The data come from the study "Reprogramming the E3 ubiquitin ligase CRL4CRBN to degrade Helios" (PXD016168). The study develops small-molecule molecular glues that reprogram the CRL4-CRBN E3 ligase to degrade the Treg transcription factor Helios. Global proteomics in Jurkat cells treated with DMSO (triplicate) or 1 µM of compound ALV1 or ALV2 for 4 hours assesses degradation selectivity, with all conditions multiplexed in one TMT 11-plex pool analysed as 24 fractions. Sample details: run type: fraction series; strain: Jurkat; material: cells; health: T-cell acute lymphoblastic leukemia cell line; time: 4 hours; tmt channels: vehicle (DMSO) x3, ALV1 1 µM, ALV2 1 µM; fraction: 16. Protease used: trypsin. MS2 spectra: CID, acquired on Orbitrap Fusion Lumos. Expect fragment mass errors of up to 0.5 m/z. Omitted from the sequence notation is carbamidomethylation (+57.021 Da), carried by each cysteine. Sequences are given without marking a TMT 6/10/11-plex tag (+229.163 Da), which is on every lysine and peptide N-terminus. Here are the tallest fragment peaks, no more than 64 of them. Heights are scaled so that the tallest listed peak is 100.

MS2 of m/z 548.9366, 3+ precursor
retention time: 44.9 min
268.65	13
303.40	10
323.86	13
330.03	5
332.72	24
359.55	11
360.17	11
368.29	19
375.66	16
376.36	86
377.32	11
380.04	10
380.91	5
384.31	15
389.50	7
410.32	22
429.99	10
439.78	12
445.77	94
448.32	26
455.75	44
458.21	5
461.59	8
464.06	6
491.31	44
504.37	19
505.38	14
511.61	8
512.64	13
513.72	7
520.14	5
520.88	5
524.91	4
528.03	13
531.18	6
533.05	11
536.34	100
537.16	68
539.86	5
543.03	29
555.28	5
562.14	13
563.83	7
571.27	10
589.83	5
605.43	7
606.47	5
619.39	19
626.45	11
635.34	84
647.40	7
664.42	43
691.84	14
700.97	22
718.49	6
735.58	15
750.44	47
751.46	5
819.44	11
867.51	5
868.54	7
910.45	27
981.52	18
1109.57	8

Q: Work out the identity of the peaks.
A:
- y3++, 332.72
- y4++, 368.29
- b4++, 375.66
- y1+, 376.36
- y1+ M+1, 377.32
- y5++, 448.32
- b5++, 455.75
- b6++, 491.31
- y2+, 536.34
- precursor-H2O+++, 543.03
- b7++, 555.28
- b3+, 619.39
- b8-H2O++, 626.45
- b8++, 635.34
- y3-NH3+, 647.40
- y3+, 664.42
- y4-NH3+, 718.49
- y4+, 735.58
- b4+, 750.44
- b4+ M+1, 751.46
- b5+, 910.45
- b6+, 981.52
- b7+, 1109.57

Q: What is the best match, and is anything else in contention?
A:
* EPYMCAQCK | 99%

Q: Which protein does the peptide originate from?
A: Transcriptional repressor p66-alpha (GATAD2A, Q86YP4), residues 413 to 421.

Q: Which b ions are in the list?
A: b3, b4, b5, b6, b7 and b8.

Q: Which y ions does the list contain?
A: y1, y2, y3, y4 and y5.